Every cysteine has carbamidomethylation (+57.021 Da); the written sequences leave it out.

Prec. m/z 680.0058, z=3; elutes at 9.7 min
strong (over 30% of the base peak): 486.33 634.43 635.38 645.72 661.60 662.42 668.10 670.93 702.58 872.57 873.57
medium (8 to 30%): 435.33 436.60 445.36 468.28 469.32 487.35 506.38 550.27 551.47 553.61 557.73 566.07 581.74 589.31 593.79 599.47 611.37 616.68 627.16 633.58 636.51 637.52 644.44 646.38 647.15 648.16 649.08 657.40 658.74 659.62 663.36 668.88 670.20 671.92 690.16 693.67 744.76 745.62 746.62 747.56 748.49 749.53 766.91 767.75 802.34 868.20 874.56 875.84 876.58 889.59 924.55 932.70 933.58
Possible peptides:
* IHNANPELTDGQIQ[Deamidated]AM[Oxidation]LR [fairly high]
* IHNANPELTDGQ[Deamidated]IQAM[Oxidation]LR [very low]
Too few site-determining ions to place the modification firmly.
Mods: deamidation on Q14 and oxidation on M16 | Molecular formula: C85H140N26O30S | Protein: Acetyl-CoA carboxylase 1 (Acaca, Q5SWU9) | Organism: Mus musculus | Order not fixed by the main ion series: I1-N5, P6-L8, T9-D10, M16-L17
What each peak is, assuming the first:
435.33  y3
506.38  y4
550.27  b5
553.61  b10++
635.38  y5
636.51  y5 iso1
645.72  b12++
702.58  b13++
748.49  y6
749.53  y6 iso1
766.91  b14++
876.58  y7
889.59  b8
932.70  b17++

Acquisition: The sample was taken from Mus musculus. The sample: strain: Neuro2a; material: cells; treatment: biotin; extract: streptavidin pull-down, SDS-PAGE gel slice, in-gel trypsin digest; method: nanoLC C18, LTQ-Orbitrap Velos Pro, data-dependent CID. Cleaved with trypsin. Fragment m/z values are accurate only to about 0.5.